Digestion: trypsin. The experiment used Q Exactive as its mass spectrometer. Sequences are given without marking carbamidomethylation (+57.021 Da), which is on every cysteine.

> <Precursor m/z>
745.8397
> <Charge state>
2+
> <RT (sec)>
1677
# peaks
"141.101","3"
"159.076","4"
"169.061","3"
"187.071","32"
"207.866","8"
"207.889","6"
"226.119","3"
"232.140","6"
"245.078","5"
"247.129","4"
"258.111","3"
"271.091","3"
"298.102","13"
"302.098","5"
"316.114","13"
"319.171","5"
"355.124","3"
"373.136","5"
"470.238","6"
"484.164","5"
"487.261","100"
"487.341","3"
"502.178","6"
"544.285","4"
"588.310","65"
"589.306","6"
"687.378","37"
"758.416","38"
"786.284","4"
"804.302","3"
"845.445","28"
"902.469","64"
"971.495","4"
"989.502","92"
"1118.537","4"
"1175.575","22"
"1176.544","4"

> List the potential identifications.
  ADEGESGSAVTPASGR, confident

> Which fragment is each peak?
159.076 = a2; 169.061 = b2-H2O; 187.071 = b2; 232.140 = y2; 245.078 = internal DE; 298.102 = b3-H2O; 302.098 = internal DEG; 316.114 = b3; 319.171 = y3; 355.124 = b4-H2O; 373.136 = b4; 470.238 = y5-NH3; 484.164 = b5-H2O; 487.261 = y5; 502.178 = b5; 588.310 = y6; 687.378 = y7; 758.416 = y8; 786.284 = b9-H2O; 804.302 = b9; 845.445 = y9; 902.469 = y10; 971.495 = y11-H2O; 989.502 = y11; 1118.537 = y12; 1175.575 = y13